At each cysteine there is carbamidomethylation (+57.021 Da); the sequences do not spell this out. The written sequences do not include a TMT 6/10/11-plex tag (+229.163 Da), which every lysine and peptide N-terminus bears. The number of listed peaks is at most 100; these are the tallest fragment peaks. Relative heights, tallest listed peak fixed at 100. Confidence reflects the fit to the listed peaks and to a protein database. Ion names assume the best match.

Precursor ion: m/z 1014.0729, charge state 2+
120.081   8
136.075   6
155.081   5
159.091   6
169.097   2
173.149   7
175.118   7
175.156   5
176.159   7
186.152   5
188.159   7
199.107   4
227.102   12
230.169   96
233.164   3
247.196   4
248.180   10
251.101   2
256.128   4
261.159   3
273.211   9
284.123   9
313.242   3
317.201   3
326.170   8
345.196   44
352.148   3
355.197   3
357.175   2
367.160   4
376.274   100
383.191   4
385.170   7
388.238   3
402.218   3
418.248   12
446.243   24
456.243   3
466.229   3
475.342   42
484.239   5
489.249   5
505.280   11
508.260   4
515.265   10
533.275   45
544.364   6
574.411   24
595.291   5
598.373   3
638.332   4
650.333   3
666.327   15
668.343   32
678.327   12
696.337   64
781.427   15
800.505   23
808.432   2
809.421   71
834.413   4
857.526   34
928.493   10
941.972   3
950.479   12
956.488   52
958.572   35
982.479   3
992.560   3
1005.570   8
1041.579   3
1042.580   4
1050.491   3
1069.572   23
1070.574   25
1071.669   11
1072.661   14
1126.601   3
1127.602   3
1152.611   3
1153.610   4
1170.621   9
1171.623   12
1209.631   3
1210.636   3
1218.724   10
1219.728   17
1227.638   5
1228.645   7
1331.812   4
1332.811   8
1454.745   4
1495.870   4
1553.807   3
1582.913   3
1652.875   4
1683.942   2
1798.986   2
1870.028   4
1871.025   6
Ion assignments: 376.274 = y1 +K | 475.342 = y2 +V | 574.411 = y3 +V | 800.505 = y5 +PE | 857.526 = y6 +G | 958.572 = y7 +T | 1218.724 = y9 +FI | 1331.812 = y10 +L | 345.196 = b1 +D | 446.243 = b2 +T | 533.275 = b3 +S | 696.337 = b4 +Y | 809.421 = b5 +L | 956.488 = b6 +F | 1069.572 = b7 +I | 1170.621 = b8 +T | 1227.638 = b9 +G | 515.265 = b3-H2O | 678.327 = b4-H2O | 1152.611 = b8-H2O | 1209.631 = b9-H2O | 317.201 = a1 | 418.248 = a2 | 505.280 = a3 | 668.343 = a4 | 781.427 = a5 | 928.493 = a6 | 1041.579 = a7 | 155.081 = GP internal | 199.107 = PE-CO internal | 227.102 = PE internal | 233.164 = LF-CO internal | 251.101 = SY internal | 256.128 = TGP internal | 261.159 = LF internal | 284.123 = GPE internal | 326.170 = PEV internal | 352.148 = TSY internal | 383.191 = GPEV internal | 385.170 = TGPE internal | 120.081 = immonium F | 136.075 = immonium Y | 230.169 = tag ion | 1070.574 = b7 M+1 | 1171.623 = b8 M+1 | 1210.636 = b9-H2O M+1
Shortlist:
  DTSYLFITGPEVVK, very high
Mods: only the fixed ones | Monoisotopic mass: 2026.1392 Da | Share of listed intensity explained: 77% | Bonds covered: 12 of 13 | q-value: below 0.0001 | From protein: Propionyl-CoA carboxylase beta chain, mitochondrial (Pccb, Q99MN9) | Protein positions: 221-234 | Protein's organism: Mus musculus | Measured neutral mass: 2026.131 Da

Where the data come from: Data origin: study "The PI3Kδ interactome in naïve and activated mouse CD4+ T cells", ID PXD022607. The origin of the sample is Mus musculus. Recorded for this sample: material: CD4+ T cell blasts; extract: streptavidin affinity purification; mixed: p110δ-AviTag vs control pull-down, unstimulated vs TCR-stimulated. Digestion enzyme: trypsin. Setup: Q Exactive Plus, HCD.